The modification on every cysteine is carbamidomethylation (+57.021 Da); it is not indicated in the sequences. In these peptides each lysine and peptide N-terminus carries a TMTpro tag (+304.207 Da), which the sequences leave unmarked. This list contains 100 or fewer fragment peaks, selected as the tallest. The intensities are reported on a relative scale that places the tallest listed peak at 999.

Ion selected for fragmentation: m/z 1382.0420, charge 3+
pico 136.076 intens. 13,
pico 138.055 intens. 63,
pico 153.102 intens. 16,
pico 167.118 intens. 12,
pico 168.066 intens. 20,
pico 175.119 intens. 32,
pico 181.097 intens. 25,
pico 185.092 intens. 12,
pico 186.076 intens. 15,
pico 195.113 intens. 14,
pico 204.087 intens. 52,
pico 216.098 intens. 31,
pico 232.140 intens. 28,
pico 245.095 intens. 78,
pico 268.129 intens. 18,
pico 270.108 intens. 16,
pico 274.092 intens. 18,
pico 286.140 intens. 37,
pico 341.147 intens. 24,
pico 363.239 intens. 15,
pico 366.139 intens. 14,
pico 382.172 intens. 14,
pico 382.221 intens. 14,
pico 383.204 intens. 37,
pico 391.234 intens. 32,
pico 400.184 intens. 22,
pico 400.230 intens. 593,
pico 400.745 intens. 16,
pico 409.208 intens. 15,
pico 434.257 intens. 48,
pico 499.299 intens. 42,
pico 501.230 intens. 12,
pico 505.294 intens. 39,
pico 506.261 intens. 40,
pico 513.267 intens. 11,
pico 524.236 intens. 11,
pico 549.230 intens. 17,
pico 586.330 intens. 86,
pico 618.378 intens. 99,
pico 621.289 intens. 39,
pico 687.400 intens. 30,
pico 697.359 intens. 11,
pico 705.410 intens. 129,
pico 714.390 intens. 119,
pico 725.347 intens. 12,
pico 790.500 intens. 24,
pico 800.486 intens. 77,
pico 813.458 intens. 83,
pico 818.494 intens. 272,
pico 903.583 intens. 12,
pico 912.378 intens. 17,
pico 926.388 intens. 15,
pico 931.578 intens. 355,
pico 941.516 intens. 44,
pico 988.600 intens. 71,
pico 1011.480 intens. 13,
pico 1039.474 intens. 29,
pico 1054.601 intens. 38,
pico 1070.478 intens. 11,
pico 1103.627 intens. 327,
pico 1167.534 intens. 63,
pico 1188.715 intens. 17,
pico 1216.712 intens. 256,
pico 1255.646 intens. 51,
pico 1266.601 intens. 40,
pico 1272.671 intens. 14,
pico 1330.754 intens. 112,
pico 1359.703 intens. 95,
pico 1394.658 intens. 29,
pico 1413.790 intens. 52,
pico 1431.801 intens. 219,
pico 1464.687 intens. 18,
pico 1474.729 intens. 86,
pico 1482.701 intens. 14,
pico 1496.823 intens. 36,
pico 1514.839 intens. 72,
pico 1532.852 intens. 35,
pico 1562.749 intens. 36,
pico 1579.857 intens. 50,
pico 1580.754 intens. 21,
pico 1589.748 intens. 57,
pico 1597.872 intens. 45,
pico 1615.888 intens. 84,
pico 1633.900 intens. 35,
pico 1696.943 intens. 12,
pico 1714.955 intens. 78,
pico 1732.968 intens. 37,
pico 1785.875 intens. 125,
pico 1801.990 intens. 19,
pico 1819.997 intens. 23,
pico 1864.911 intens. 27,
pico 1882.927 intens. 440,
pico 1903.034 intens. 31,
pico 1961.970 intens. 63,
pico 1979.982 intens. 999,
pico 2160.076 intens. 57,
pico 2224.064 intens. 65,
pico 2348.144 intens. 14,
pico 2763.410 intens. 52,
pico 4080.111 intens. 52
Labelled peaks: 175.119: y1, 232.140: y2, 400.230: y4, 499.299: y5, 586.330: y6, 714.390: y7, 813.458: y8, 941.516: y9, 1054.601: y10, 1272.671: y11, 1359.703: y12, 1474.729: y13, 1589.748: y14, 1785.875: y16, 1882.927: y17, 1979.982: y18, 2224.064: y20, 434.257: b1, 505.294: b2, 618.378: b3, 705.410: b4, 818.494: b5, 931.578: b6, 988.600: b7, 1103.627: b8, 1216.712: b9, 1330.754: b10, 1431.801: b11, 1532.852: b12, 1633.900: b13, 1732.968: b14, 1819.997: b15, 382.221: y4-H2O, 383.204: y4-NH3, 697.359: y7-NH3, 1255.646: y11-NH3, 1864.911: y17-H2O, 1961.970: y18-H2O, 2160.076: y20-CH4SO, 2348.144: y22-CH4SO, 687.400: b4-H2O, 800.486: b5-H2O, 1413.790: b11-H2O, 1514.839: b12-H2O, 1615.888: b13-H2O, 1714.955: b14-H2O, 1801.990: b15-H2O, 1903.034: b16-H2O, 790.500: a5, 903.583: a6, 1188.715: a9, 167.118: internal PP-CO, 195.113: internal PP, 216.098: internal NT, 245.095: internal PM(+15.99), 286.140: internal IGD, 391.234: internal PPPV, 400.184: internal GDIN, 409.208: internal PPVD, 506.261: internal PPPVD, 524.236: internal PPVDD, 621.289: internal PPPVDD
Candidates, best first:
  EALSIIGDINTTTVSTPM(+15.99)PPPVDDSW(+31.99)LQVQSVPAGR (confidence 55%)
  EALSIIGDINTTTVSTP(+15.99)MPPPVDDSW(+31.99)LQVQSVPAGR (confidence 35%)
The site of the modification is ambiguous.
Species: Rattus norvegicus

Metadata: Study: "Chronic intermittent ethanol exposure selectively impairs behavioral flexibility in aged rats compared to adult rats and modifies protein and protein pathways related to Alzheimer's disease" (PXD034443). The biological source of the sample is Rattus norvegicus. Conditions of this sample: material: hippocampus; time: aged (70 weeks old at start); tmt mix: ethanol gavage and water gavage rats; fraction: 3. Proteolytic enzyme: trypsin. Instrument of acquisition: Q Exactive HF.